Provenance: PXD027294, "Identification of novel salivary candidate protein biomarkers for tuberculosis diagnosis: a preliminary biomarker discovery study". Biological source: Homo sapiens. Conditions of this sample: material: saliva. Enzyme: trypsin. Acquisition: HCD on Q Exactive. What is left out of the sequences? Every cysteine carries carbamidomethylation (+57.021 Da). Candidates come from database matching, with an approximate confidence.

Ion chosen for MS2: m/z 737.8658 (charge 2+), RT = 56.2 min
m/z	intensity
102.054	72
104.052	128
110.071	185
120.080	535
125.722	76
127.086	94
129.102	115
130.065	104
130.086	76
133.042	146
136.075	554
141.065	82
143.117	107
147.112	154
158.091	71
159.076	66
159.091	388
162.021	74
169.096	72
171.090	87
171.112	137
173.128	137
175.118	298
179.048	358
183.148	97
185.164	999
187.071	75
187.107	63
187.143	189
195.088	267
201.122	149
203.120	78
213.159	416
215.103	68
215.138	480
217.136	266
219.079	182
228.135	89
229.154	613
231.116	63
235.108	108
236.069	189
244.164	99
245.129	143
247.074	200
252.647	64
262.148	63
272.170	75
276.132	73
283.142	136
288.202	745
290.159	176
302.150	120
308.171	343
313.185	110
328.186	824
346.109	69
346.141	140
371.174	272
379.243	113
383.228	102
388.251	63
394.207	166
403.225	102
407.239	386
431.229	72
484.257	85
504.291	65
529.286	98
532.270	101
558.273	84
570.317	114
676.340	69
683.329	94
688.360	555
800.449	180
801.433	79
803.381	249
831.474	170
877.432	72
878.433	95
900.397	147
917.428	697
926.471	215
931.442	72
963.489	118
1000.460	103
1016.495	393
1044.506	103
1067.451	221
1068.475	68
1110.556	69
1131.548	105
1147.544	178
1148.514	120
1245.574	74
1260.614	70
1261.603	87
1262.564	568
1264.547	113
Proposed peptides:
* LVDMVNDGVEDLR [0.99]
Calculated mass: 1473.7133 Da
Precursor mass error: +2.5 ppm
Matched intensity: 36%
Cleavages seen: 10 of 12
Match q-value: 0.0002
Protein: Glutathione S-transferase P (GSTP1, P09211)
Location: 89-101
Neutral mass: 1473.717 Da
Peptide ends: one end was not made by the enzyme
Residues whose order the peaks leave open: L1-V2, G8-V9
Fragment ions:
102.054 → immonium E
104.052 → immonium M
158.091 → y1-NH3
175.118 → y1
185.164 → a2
213.159 → b2
288.202 → y2
328.186 → b3
346.141 → internal VDM
403.225 → y3
532.270 → y4
688.360 → y6
803.381 → y7
900.397 → y8-NH3
917.428 → y8
1016.495 → y9
1147.544 → y10
1262.564 → y11